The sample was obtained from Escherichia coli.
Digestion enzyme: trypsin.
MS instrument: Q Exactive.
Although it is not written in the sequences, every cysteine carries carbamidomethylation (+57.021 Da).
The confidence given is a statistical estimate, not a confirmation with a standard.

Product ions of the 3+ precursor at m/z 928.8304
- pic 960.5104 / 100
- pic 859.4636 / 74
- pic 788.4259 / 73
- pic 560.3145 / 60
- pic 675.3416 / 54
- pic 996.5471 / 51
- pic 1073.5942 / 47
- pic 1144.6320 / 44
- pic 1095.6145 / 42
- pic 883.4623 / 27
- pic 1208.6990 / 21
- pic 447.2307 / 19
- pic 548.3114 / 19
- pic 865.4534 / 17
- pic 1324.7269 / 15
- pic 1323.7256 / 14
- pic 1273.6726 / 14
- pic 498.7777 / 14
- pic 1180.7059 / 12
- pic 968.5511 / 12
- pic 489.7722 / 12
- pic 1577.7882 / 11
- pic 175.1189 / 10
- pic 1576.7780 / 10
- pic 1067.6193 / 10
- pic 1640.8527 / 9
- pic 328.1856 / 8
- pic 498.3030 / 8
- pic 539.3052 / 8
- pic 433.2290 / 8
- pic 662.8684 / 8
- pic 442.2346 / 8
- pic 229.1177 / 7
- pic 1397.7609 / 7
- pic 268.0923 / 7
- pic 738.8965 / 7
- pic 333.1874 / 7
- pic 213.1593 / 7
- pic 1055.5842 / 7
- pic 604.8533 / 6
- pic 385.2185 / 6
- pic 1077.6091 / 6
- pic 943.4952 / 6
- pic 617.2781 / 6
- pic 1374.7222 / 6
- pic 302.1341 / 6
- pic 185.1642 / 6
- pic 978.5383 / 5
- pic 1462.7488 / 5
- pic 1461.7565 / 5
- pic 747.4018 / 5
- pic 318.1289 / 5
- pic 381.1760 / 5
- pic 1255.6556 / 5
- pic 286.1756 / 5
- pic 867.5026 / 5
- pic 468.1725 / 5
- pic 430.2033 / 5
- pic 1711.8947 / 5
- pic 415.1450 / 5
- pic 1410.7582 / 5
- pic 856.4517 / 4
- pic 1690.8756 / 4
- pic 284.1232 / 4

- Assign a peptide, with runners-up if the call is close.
  EVRLPSGGSIVIDSTEALTAIDINSAR (99%)

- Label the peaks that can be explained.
  175.1189: y1 | 333.1874: y3 | 447.2307: y4 | 560.3145: y5 | 675.3416: y6 | 788.4259: y7 | 859.4636: y8 | 960.5104: y9 | 1073.5942: y10 | 1144.6320: y11 | 1273.6726: y12 | 1374.7222: y13 | 1461.7565: y14 | 1576.7780: y15 | 229.1177: b2 | 385.2185: b3 | 498.3030: b4 | 883.4623: b9 | 442.2346: b9^2 | 996.5471: b10 | 498.7777: b10^2 | 1095.6145: b11 | 548.3114: b11^2 | 1208.6990: b12 | 604.8533: b12^2 | 1323.7256: b13 | 1410.7582: b14 | 1640.8527: b16 | 1711.8947: b17 | 856.4517: b17^2 | 430.2033: y4-17 | 1255.6556: y12-18 | 865.4534: b9-18 | 433.2290: b9-18^2 | 978.5383: b10-18 | 489.7722: b10-18^2 | 1077.6091: b11-18 | 539.3052: b11-18^2 | 747.4018: b15-18^2 | 968.5511: a10 | 1067.6193: a11 | 1180.7059: a12 | 185.1642: IV-28 internal | 213.1593: IV internal | 284.1232: TEA-18 internal | 286.1756: ALT internal | 302.1341: TEA internal | 318.1289: STE internal | 328.1856: VID internal | 1324.7269: b13+i | 1462.7488: y14+i | 1577.7882: y15+i

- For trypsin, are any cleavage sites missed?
  1 (after R3).